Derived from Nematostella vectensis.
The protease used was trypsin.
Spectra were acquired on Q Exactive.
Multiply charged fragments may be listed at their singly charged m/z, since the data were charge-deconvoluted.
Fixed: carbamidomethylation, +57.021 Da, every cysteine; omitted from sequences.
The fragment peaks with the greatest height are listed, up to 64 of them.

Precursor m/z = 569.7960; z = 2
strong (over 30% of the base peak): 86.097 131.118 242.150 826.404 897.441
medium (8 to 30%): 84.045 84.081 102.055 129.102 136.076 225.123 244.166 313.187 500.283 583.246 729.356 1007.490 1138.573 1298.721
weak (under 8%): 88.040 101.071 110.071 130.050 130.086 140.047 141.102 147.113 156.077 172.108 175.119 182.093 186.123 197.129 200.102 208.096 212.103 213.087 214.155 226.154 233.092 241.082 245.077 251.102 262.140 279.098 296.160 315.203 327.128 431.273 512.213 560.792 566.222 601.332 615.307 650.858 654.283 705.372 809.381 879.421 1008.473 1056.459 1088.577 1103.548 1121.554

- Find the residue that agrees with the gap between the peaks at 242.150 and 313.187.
  Observed 71.037, residue mass 71.037, matched to alanine (A).

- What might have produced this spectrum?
  LQAPNDGQAPK 0.99

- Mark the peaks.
  84.045 Q-17 immonium; 84.081 K-17 immonium; 86.097 L/I immonium; 88.040 D immonium; 101.071 Q immonium; 129.102 y1-18; 130.086 y1-17; 147.113 y1; 172.108 QA-28 internal; 200.102 QA internal; 212.103 PN internal; 214.155 a2; 225.123 b2-17; 226.154 y2-18; 242.150 b2; 244.166 y2; 296.160 b3-17; 313.187 b3; 315.203 y3; 327.128 PND internal; 500.283 y5; 512.213 PNDGQ internal; 560.792 precursor-18^2+; 583.246 PNDGQA internal; 615.307 y6; 729.356 y7; 809.381 y8-17; 826.404 y8; 897.441 y9; 1007.490 y10-18; 1008.473 y10-17

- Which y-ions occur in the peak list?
  y1, y2, y3, y5, y6, y7, y8 and y9.

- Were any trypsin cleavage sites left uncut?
  No, none.

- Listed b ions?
  b2 and b3.